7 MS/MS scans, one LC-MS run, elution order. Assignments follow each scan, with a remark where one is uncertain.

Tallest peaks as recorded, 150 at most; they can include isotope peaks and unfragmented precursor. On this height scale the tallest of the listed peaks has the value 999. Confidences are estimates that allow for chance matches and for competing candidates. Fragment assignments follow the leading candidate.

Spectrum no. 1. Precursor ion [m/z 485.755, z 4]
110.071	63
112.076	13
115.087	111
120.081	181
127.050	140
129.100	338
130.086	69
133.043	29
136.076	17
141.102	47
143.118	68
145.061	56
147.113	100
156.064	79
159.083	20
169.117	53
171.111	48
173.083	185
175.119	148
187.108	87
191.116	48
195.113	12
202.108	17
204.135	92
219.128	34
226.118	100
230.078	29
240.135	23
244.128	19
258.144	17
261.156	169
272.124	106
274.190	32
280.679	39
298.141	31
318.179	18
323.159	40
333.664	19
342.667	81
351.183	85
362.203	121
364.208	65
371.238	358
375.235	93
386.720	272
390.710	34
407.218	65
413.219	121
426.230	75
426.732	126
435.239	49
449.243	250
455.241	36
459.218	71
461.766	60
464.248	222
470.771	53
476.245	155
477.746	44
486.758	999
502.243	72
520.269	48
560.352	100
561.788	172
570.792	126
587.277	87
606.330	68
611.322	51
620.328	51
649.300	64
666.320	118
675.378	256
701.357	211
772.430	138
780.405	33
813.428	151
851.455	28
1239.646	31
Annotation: 110.071 imm(H), 120.081 imm(F), 130.086 y1-NH3, 145.061 a2, 147.113 y1, 187.108 y2-NH3, 204.135 y2, 244.128 a3, 261.156 y3, 272.124 b3, 318.179 int. VAF, 342.667 y7-NH3²⁺, 351.183 y7²⁺, 362.203 y4, 459.218 y5-NH3, 476.245 y5, 520.269 b9²⁺, 561.788 b10-H2O²⁺, 570.792 b10²⁺, 587.277 y6-NH3, 611.322 b11-H2O²⁺, 620.328 b11²⁺, 701.357 y7, 1239.646 b11
Ranked matches:
  GDVAFVKH[Carbamidomethyl]QTVPQNTGGK, 0.30
  GDVAFVK[Carbamidomethyl]HQTVPQNTGGK, 0.30
  [Carbamidomethyl]-GDVAFVKHQTVPQNTGGK, 0.05
  another sequence or form, 0.35
Positional isomers that this scan does not fully resolve.
Observed mass: 1938.991 Da

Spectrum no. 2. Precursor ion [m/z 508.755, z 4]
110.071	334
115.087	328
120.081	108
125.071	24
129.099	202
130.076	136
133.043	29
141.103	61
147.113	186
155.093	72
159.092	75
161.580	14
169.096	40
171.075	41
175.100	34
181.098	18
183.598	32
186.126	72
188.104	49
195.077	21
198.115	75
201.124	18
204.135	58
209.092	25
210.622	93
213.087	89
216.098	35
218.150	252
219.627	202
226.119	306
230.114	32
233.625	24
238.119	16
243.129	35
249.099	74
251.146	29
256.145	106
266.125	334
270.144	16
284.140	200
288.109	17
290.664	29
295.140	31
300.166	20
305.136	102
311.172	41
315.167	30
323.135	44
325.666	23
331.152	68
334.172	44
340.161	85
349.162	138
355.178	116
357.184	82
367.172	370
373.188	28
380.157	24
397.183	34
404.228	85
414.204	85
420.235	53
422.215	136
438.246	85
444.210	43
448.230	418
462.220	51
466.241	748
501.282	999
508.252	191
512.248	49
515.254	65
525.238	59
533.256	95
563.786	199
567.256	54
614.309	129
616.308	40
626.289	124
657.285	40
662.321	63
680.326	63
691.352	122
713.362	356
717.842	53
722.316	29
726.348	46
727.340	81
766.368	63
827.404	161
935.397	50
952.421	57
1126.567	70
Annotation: 110.071 imm(H), 147.113 y1, 159.092 imm(W), 188.104 int. NT-CO, 201.124 y2-NH3, 213.087 int. PD, 216.098 int. NT, 218.150 y2, 226.119 int. PQ, 230.114 int. QT, 233.625 b4²⁺, 249.099 b2-NH3, 251.146 y4²⁺, 256.145 int. PW-CO, 266.125 b2, 284.140 int. PW, 300.166 int. K[Carbamidomethyl]N, 340.161 int. PQN, 349.162 b3-H2O, 355.178 int. PWA, 357.184 y6²⁺, 367.172 b3, 404.228 y3, 414.204 y7²⁺, 438.246 a4, 448.230 b4-H2O, 466.241 b4, 501.282 y4, 512.248 int. K[Carbamidomethyl]NPD, 563.786 y10²⁺, 567.256 int. PDPWA, 614.309 y11²⁺, 616.308 y5, 662.321 y12-H2O²⁺, 691.352 b6, 713.362 y6, 726.348 y13-H2O²⁺, 766.368 b14²⁺, 827.404 y7, 1126.567 y10
Ranked matches:
  HQTVPQNTGGK[Carbamidomethyl]NPDPWAK, 0.70
  another sequence or form, 0.30
Observed mass: 2030.991 Da

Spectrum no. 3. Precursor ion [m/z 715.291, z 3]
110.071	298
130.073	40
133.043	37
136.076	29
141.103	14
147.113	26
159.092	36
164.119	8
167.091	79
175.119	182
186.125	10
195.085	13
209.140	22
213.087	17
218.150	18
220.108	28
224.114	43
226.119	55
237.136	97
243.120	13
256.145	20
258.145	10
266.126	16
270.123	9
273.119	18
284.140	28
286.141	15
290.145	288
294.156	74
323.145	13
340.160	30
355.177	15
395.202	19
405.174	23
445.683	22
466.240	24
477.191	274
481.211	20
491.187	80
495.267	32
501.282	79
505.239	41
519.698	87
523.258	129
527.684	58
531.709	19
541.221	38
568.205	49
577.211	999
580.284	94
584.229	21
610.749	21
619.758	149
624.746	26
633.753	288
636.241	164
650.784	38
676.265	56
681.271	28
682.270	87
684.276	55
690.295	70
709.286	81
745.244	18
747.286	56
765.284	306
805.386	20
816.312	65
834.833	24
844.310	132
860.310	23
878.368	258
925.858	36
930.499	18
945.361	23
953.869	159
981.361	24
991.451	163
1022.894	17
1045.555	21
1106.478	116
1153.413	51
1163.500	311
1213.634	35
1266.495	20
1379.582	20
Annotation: 110.071 imm(H), 133.043 imm(C(cam)), 175.119 y1, 273.119 y2-NH3, 286.141 int. GDL, 290.145 y2, 294.156 b2, 395.202 b3, 405.174 y3, 491.187 b7²⁺, 519.698 b8²⁺, 568.205 b9-H2O²⁺, 577.211 b9²⁺, 624.746 b10-H2O²⁺, 633.753 b10²⁺, 636.241 y5, 650.784 y11²⁺, 682.270 y16³⁺, 684.276 b5, 690.295 b11²⁺, 709.286 precursor-H2O³⁺, 765.284 y6, 816.312 a6, 834.833 b13²⁺, 844.310 b6, 878.368 y7, 925.858 y15²⁺, 981.361 b7, 991.451 y8, 1022.894 y16²⁺, 1106.478 y9, 1153.413 b9, 1163.500 y10, 1266.495 b10, 1379.582 b11
Ranked matches:
  VH[Carbamidomethyl]TEC[Carbamidomethyl]C[Carbamidomethyl]HGDLLEC[Carbamidomethyl]ADDR, 0.60
  [Carbamidomethyl]-VHTEC[Carbamidomethyl]C[Carbamidomethyl]HGDLLEC[Carbamidomethyl]ADDR, 0.30
Positional isomers that this scan does not fully resolve.
Observed mass: 2142.851 Da

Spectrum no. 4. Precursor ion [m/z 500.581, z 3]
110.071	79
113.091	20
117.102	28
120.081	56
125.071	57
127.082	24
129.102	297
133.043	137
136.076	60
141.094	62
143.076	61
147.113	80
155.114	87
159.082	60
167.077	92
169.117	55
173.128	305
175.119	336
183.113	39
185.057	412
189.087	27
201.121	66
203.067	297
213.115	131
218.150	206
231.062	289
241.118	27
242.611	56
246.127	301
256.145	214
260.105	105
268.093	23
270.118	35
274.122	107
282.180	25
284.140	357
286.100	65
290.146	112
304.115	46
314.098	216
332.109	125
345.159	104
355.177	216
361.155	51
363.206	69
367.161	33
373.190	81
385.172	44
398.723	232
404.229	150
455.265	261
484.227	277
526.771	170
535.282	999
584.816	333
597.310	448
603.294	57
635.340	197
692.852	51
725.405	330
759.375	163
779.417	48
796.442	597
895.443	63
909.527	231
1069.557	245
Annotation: 110.071 imm(H), 133.043 imm(C(cam)), 175.119 y1, 203.067 a2, 231.062 b2, 246.127 int. C[Carbamidomethyl]L-CO, 260.105 int. VC[Carbamidomethyl], 274.122 int. C[Carbamidomethyl]L, 290.146 y2, 304.115 a3, 314.098 b3-H2O, 332.109 b3, 345.159 int. C[Carbamidomethyl]LA, 361.155 int. TVC[Carbamidomethyl], 363.206 y5²⁺, 373.190 int. VC[Carbamidomethyl]L, 398.723 y6²⁺, 455.265 y7²⁺, 484.227 y3, 526.771 y8-NH3²⁺, 535.282 y8²⁺, 584.816 y9²⁺, 597.310 y4, 635.340 y10²⁺, 692.852 y11²⁺, 725.405 y5, 779.417 y6-NH3, 796.442 y6, 909.527 y7, 1069.557 y8
Ranked matches:
  DDTVC[Carbamidomethyl]LAKLH[Carbamidomethyl]DR, 0.90
Modified residues: carbamidomethylation on C5 and carbamidomethylation on H10 | Bonds covered: 11 of 11 | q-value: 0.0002 | Observed mass: 1498.721 Da | Order taken from the database: none

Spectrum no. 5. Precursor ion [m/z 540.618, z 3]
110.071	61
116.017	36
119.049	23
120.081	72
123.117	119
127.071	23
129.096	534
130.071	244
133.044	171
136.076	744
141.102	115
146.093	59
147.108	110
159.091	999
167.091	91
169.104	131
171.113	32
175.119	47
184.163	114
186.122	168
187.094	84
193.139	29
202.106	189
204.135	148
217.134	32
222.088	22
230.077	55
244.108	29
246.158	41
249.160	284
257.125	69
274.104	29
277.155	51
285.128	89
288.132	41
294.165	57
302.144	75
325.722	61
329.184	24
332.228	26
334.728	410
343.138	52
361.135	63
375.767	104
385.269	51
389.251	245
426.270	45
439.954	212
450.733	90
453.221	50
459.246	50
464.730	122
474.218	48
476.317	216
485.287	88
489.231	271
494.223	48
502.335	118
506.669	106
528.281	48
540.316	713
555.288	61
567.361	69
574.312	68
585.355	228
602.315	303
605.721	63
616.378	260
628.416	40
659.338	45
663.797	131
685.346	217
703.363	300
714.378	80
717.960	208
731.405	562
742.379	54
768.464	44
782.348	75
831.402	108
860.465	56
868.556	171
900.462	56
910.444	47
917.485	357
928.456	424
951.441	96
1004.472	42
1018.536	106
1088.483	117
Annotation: 159.091 imm(W), 186.122 y2-H2O, 204.135 y2, 274.104 int. ASD, 361.135 int. SASD, 389.251 y3, 450.733 y7-NH3²⁺, 459.246 y7²⁺, 489.231 b5, 494.223 b9-NH3²⁺, 502.335 y4, 528.281 int. DNLK[Carbamidomethyl], 602.315 b6, 616.378 y5, 685.346 b7-H2O, 703.363 b7, 714.378 y6-NH3, 731.405 y6, 900.462 y7-NH3, 917.485 y7, 1004.472 b9, 1018.536 y8
Ranked matches:
  KSASDLTWDNLK[Carbamidomethyl]GK, 0.70
  another sequence or form, 0.30
Observed mass: 1618.832 Da

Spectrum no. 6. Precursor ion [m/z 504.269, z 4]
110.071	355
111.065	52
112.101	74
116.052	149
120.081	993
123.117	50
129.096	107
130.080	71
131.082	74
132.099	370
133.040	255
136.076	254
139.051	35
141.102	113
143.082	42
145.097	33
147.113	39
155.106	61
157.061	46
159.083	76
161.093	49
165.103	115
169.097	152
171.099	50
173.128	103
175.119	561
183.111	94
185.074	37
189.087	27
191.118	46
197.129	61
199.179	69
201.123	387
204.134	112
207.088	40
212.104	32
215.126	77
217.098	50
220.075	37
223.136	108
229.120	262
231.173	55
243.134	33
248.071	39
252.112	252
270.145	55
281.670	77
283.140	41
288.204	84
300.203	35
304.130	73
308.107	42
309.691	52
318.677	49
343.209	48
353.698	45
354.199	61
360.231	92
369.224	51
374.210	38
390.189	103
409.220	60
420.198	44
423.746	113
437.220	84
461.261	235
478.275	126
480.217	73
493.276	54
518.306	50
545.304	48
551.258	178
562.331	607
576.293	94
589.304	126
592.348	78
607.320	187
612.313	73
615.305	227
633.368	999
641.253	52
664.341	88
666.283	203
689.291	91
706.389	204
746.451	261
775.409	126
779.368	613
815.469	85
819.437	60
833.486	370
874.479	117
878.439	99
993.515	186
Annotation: 110.071 imm(H), 120.081 imm(F), 141.102 int. PA-CO, 169.097 int. PA, 175.119 y1, 201.123 a2, 212.104 int. NP, 220.075 int. C[Carbamidomethyl]S-CO, 229.120 b2, 243.134 int. EL, 248.071 int. C[Carbamidomethyl]S, 252.112 int. HN, 281.670 y4²⁺, 283.140 int. NPA, 308.107 int. FC[Carbamidomethyl], 343.209 y2-NH3, 353.698 b6²⁺, 420.198 int. HNPA, 478.275 int. LLHN, 493.276 int. ELLH, 545.304 y4-NH3, 562.331 y4, 592.348 b5, 633.368 y5, 706.389 b6, 746.451 y6, 815.469 y7-H2O, 833.486 y7, 874.479 b8, 993.515 y8
Ranked matches:
  VELLHNPAFC[Carbamidomethyl]SLATTK[Carbamidomethyl]R, 0.75
  another sequence or form, 0.25
Observed mass: 2013.047 Da

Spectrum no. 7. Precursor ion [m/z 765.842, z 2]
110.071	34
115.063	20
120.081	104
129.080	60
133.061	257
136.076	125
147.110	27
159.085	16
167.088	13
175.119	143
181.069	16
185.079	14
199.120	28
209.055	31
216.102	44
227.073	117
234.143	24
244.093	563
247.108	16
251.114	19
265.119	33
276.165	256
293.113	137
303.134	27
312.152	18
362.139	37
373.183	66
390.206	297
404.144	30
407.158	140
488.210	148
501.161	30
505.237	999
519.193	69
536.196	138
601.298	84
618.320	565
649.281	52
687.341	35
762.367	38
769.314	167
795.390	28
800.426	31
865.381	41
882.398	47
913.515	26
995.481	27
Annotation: 136.076 imm(Y), 175.119 y1, 244.093 b2, 265.119 int. YE-CO, 276.165 y2, 293.113 int. YE, 373.183 y3-NH3, 390.206 y3, 407.158 b3, 488.210 y4-NH3, 505.237 y4, 536.196 b4, 601.298 y5-NH3, 618.320 y5, 649.281 b5, 762.367 b6, 769.314 y6, 882.398 y7, 995.481 y8
Ranked matches:
  DQYELLC[Trioxidation]LDNTR, 0.90
Modified residues: trioxidation on C7 | Bonds covered: 10 of 11 | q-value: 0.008 | Observed mass: 1529.669 Da | Order taken from the database: D1-Q2

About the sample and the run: Taxon: Homo sapiens. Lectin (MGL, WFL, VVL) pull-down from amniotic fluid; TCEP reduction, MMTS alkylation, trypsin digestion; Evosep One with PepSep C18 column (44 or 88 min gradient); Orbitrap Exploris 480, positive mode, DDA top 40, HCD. Conditions of this sample: material: amniotic fluid. Proteins were subjected to digestion with trypsin. The data come from Orbitrap Exploris 480.